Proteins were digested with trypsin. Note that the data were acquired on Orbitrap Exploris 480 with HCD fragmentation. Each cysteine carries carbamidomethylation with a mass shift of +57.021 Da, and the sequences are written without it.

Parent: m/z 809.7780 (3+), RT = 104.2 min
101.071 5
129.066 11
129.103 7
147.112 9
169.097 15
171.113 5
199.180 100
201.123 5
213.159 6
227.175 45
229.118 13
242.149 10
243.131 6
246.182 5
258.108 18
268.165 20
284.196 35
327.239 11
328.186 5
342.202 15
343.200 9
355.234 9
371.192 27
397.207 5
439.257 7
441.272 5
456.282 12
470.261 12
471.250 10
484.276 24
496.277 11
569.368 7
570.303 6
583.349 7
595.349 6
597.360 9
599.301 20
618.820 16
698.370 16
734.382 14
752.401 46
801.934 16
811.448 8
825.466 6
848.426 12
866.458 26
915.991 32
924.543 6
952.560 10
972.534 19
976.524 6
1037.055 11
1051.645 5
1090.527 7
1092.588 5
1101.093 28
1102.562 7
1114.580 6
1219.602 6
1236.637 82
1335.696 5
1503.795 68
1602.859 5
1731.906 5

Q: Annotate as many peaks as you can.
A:
y(1)	147.11
y(2)	246.18
y(6)	734.38
y(7)	848.43
y(8)	976.52
y(10)	1236.64
y(10)^2+	618.82
y(11)	1335.70
y(13)	1503.80
y(13)^2+	752.40
y(14)	1602.86
y(14)^2+	801.93
y(15)	1731.91
y(15)^2+	866.46
y(16)^2+	915.99
y(17)^2+	972.53
y(18)^2+	1037.06
y(20)^2+	1101.09
b(2)	227.18
b(3)	284.20
b(4)	355.23
b(5)	484.28
b(6)	597.36
b(8)	825.47
b(9)	924.54
y(1)-18	129.10
y(10)-17	1219.60
a(2)	199.18
a(4)	327.24
a(5)	456.28
a(6)	569.37
internal GA-28	101.07
internal GA	129.07
internal PA	169.10
internal LG	171.11
internal VE-28	201.12
internal LV	213.16
internal VE	229.12
internal LGA	242.15
internal GAE	258.11
internal VPA	268.17
internal VEV	328.19
internal ELV	342.20
internal LGAE	371.19
internal EVPA	397.21
internal LVEV	441.27

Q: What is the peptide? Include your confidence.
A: LLGAELVEVPAVPYKNPNNYVK
Confidence: almost certain, 99%